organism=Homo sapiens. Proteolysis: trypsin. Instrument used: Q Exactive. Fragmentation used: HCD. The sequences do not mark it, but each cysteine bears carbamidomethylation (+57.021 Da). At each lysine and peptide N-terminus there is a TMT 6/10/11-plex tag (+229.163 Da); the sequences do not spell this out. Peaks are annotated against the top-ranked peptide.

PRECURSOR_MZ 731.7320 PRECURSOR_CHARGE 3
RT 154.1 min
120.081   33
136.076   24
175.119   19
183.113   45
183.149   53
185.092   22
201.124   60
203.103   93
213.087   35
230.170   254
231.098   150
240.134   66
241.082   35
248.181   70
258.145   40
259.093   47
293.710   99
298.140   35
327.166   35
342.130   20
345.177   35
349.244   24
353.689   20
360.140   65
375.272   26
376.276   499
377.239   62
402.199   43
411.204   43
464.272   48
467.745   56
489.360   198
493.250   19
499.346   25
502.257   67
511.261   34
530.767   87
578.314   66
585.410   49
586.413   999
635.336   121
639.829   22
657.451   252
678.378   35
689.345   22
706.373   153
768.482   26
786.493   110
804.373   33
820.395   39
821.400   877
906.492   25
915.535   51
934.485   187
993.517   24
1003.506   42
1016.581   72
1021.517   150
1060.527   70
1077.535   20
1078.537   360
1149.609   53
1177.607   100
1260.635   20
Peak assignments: {"376.276": "y1 +K", "489.360": "y2 +L", "586.413": "y3 +P", "293.710": "y3++", "657.451": "y4 +A", "786.493": "y5 +E", "915.535": "y6 +E", "1016.581": "y7 +T", "377.239": "b1 +F", "464.272": "b2 +S", "578.314": "b3 +N", "635.336": "b4 +G", "706.373": "b5 +A", "821.400": "b6 +D", "934.485": "b7 +L", "1021.517": "b8 +S", "1078.537": "b9 +G", "1177.607": "b10 +V", "768.482": "y5-H2O", "689.345": "b5-NH3", "804.373": "b6-NH3", "1003.506": "b8-H2O", "1060.527": "b9-H2O", "1260.635": "b11-H2O", "349.244": "a1", "678.378": "a5", "906.492": "a7", "993.517": "a8", "1149.609": "a10", "183.113": "internal LS-H2O", "201.124": "internal LS", "203.103": "internal TE-CO", "213.087": "internal TE-H2O", "231.098": "internal TE", "240.134": "internal LSG-H2O", "241.082": "internal EE-H2O", "258.145": "internal LSG", "259.093": "internal EE", "298.140": "internal EAP", "342.130": "internal TEE-H2O", "345.177": "internal SGVT", "360.140": "internal TEE", "120.081": "imm F", "230.170": "intact tag"}
Match: FSNGADLSGVTEEAPLK
Match probability: 0.99
Other possibilities: nothing close
Chemical formula: C91[13C]8H159N21[15N]2O32; Monoisotopic mass: 2192.1731 Da; Bond coverage: 16 of 16; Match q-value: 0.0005; Measured neutral mass: 2192.174 Da; Order not shown by the fragments: none